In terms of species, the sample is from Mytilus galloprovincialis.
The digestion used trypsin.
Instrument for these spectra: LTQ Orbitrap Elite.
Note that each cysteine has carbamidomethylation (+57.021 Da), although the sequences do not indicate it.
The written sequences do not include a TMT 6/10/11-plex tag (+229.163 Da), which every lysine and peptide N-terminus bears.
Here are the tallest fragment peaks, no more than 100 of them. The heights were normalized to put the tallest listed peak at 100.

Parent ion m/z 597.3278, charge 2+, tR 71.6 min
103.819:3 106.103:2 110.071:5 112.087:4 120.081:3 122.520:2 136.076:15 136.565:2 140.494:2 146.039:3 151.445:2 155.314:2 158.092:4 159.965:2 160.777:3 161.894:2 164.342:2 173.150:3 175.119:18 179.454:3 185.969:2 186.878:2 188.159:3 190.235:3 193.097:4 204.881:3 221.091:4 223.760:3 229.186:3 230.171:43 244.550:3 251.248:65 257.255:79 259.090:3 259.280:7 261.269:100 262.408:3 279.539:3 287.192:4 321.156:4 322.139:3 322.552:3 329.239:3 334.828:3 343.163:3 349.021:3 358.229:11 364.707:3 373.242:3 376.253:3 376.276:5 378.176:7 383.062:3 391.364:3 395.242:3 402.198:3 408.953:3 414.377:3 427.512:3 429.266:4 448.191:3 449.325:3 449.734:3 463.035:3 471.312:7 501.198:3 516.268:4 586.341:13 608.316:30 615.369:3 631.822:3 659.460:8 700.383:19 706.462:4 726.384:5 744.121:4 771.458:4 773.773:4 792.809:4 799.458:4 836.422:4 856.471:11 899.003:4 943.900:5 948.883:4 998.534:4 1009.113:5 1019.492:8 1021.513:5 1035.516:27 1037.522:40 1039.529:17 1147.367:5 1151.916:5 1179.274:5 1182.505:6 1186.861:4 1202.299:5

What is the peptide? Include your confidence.
QLDNVGYR
Certainty: almost certain

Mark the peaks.
mz,ion
230.171,intact tag
608.316,y5
700.383,b4
175.119,y1
136.076,immonium Y
586.341,b3
358.229,b1
856.471,b6
378.176,y3-NH3
471.312,b2
836.422,y7
158.092,y1-NH3
799.458,b5
112.087,immonium R-NH3
771.458,a5
321.156,y2-NH3

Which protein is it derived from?
Adducin (MGAL_10B092214, A0A8B6HF54), residues 367 to 374.

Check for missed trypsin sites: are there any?
No missed cleavages.